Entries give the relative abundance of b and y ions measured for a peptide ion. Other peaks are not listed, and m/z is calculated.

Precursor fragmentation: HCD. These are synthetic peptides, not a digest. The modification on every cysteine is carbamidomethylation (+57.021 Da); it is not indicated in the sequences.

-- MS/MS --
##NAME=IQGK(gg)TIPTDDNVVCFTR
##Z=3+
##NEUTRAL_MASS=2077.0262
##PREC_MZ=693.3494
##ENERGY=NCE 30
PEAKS
682.334[1000] (y5)
583.266[550] (y4)
755.441[260] (b6)
662.304[220] (y11(2+))
1323.600[200] (y11)
242.150[170] (b2)
781.403[170] (y6)
895.445[150] (y7)
423.235[120] (y3)
1125.499[120] (y9)
1010.472[100] (y8)
1226.547[80] (y10)
175.119[70] (y1)
276.167[50] (y2)
541.309[50] (b4)
299.171[30] (b3)
341.671[30] (y5(2+))
592.301[20] (b10(2+))
649.323[20] (b11(2+))
698.857[20] (b12(2+))
1297.638[20] (b11)
292.136[10] (y4(2+))
718.846[10] (y12(2+))
918.949[10] (y15(2+))
1537.732[10] (y13)

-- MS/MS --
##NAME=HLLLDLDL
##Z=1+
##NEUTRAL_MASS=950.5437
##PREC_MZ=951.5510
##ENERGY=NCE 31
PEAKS
251.150[1000] (b2)
592.345[600] (b5)
364.234[570] (b3)
820.456[350] (b7)
477.318[270] (b4)
705.429[230] (b6)
701.408[30] (y6)

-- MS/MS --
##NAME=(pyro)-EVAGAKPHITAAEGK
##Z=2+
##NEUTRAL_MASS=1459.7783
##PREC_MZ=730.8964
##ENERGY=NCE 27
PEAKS
923.495[1000] (y9)
339.166[390] (b4)
204.134[340] (y2)
410.203[240] (b5)
1257.659[240] (b13)
629.333[220] (b13(2+))
576.299[210] (y6)
657.844[160] (b14(2+))
526.298[140] (y10(2+))
1128.616[140] (b12)
333.177[130] (y3)
404.214[130] (y4)
564.812[110] (b12(2+))
885.494[110] (b9)
529.293[100] (b11(2+))
475.251[90] (y5)
625.846[90] (y13(2+))
1051.589[90] (y10)
590.328[80] (y12(2+))
689.383[70] (y7)
772.410[70] (b8)
826.442[70] (y8)
1057.579[70] (b11)
147.113[60] (y1)
282.145[60] (b3)
986.542[60] (b10)
1314.680[50] (b14)
493.775[40] (b10(2+))
538.298[30] (b6)
386.709[20] (b8(2+))
443.251[20] (b9(2+))
462.251[20] (y9(2+))
561.817[20] (y11(2+))
635.351[20] (b7)
675.380[10] (y14(2+))

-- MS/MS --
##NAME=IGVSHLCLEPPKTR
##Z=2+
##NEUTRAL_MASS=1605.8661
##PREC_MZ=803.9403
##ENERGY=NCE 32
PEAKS
598.367[1000] (y5)
1000.524[570] (y8)
1113.609[430] (y9)
1009.514[250] (b9)
607.356[240] (b6)
494.272[220] (b5)
669.353[200] (y11(2+))
840.494[190] (y7)
727.410[170] (y6)
625.837[160] (y10(2+))
175.119[140] (y1)
747.398[110] (y13(2+))
767.387[100] (b7)
1250.667[90] (y10)
880.471[70] (b8)
276.167[60] (y2)
718.888[60] (y12(2+))
1337.699[50] (y11)
171.113[40] (b2)
501.314[40] (y4)

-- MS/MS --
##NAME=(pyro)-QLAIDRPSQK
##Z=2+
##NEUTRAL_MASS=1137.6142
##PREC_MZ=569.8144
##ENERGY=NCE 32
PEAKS
730.384[1000] (y6)
992.516[640] (b9)
457.756[610] (y8(2+))
147.113[570] (y1)
615.357[490] (y5)
422.238[460] (y7(2+))
680.373[400] (b6)
459.256[330] (y4)
843.468[330] (y7)
308.182[310] (y5(2+))
864.457[310] (b8)
296.160[230] (b3)
914.505[170] (y8)
409.245[140] (b4)
365.696[100] (y6(2+))
225.123[90] (b2)
275.171[80] (y2)
362.203[60] (y3)
514.298[60] (y9(2+))
524.271[50] (b5)
777.425[20] (b7)

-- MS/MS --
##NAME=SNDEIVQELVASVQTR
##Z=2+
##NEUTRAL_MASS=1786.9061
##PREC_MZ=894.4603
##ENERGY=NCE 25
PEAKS
661.363[1000] (y6)
1130.616[810] (y10)
1229.685[720] (y11)
760.431[690] (y7)
590.326[620] (y5)
873.515[500] (y8)
559.236[430] (b5)
1002.558[430] (y9)
446.152[420] (b4)
404.225[360] (y3)
658.304[320] (b6)
1028.490[270] (b9)
503.294[260] (y4)
915.405[240] (b8)
1127.558[220] (b10)
1198.595[130] (b11)
1342.769[130] (y12)
276.167[110] (y2)
786.363[110] (b7)
317.109[80] (b3)
175.119[40] (y1)
1285.627[30] (b12)
202.082[20] (b2)

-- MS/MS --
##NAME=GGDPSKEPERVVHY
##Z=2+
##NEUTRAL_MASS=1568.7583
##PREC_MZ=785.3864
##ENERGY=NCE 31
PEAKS
670.852[1000] (y11(2+))
899.473[460] (y7)
319.140[365] (y2)
694.849[317] (b13(2+))
1028.516[190] (y8)
1251.633[143] (b12)
578.809[63] (y9(2+))
626.320[63] (b12(2+))
1243.643[63] (y10)
327.130[48] (b4)
414.162[48] (b5)
622.325[48] (y10(2+))
1156.611[48] (y9)
230.077[32] (b3)
418.208[32] (y3)
542.257[32] (b6)
673.378[32] (y5)
728.365[32] (y12(2+))
1152.564[32] (b11)
527.252[16] (b10(2+))
576.786[16] (b11(2+))
1340.696[16] (y11)

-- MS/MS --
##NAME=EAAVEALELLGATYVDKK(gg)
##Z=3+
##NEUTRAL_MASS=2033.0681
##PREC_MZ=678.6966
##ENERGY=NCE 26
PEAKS
832.449[1000] (y14(2+))
995.516[640] (y8)
767.927[400] (y13(2+))
766.409[370] (y5)
867.457[360] (y6)
603.346[310] (y4)
917.501[270] (y16(2+))
881.983[240] (y15(2+))
732.409[200] (y12(2+))
504.278[190] (y3)
201.087[150] (b2)
675.867[150] (y11(2+))
926.483[150] (b9)
1108.600[150] (y9)
813.399[140] (b8)
938.494[140] (y7)
272.124[110] (b3)
261.156[100] (y1)
389.251[100] (y2)
371.193[80] (b4)
554.803[80] (y9(2+))
611.346[80] (y10(2+))
684.356[70] (b7)
434.232[60] (y6(2+))
498.261[60] (y8(2+))
1221.684[60] (y10)
1096.589[50] (b11)
469.751[40] (y7(2+))
571.272[40] (b6)
1039.567[40] (b10)
383.708[30] (y5(2+))
500.235[20] (b5)
1350.726[20] (y11)

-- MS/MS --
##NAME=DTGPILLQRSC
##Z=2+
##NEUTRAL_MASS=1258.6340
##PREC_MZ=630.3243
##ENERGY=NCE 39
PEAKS
776.408[1000] (y6)
663.324[870] (y5)
550.240[430] (y4)
179.048[320] (y1)
889.492[230] (y7)
422.182[170] (y3)
986.545[150] (y8)
1043.567[140] (y9)
266.081[80] (y2)
217.082[60] (b2)
371.156[50] (b4)
484.240[50] (b5)
274.103[20] (b3)
493.776[20] (y8(2+))
597.324[20] (b6)
994.568[20] (b9)

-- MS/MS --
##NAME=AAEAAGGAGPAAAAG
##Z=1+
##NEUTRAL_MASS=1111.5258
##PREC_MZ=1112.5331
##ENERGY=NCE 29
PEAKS
514.262[1000] (y7)
457.241[970] (y6)
895.427[840] (b12)
599.278[730] (b8)
824.390[650] (b11)
656.300[590] (b9)
966.464[560] (b13)
528.241[460] (b7)
699.342[410] (y10)
753.353[280] (b10)
1037.501[280] (b14)
642.321[270] (y9)
585.299[260] (y8)
343.161[190] (b4)
414.198[180] (b5)
272.124[150] (b3)
770.379[150] (y11)
471.220[120] (b6)
289.151[80] (y4)
841.416[80] (y12)
143.081[50] (b2)
147.076[30] (y2)